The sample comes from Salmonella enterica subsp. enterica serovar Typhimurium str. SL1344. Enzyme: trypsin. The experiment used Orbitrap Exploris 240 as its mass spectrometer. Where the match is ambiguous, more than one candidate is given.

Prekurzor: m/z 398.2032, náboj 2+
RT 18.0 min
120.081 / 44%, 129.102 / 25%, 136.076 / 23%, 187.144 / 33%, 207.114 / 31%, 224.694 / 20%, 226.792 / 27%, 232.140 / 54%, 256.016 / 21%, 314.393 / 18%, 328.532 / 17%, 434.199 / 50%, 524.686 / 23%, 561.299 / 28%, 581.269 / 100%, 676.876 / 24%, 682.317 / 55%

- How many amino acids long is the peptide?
  Length: 7 residues.

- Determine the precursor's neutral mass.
  Using (m/z − 1.00728) × 2, the mass is 794.392 Da.

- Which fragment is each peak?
  y2 +GR (232.14); y4 +SD (434.20); y5 +F (581.27); y6 +T (682.32); a2 (187.14); imm. F (120.08)

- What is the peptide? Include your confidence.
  {"LTFSDGR": "98%"}

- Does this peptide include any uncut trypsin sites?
  Zero.

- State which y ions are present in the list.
  y2, y4, y5 and y6.

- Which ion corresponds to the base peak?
  The ion y5 gives the peak at m/z 581.269; it corresponds to the last 5 residues (FSDGR), charge 1+.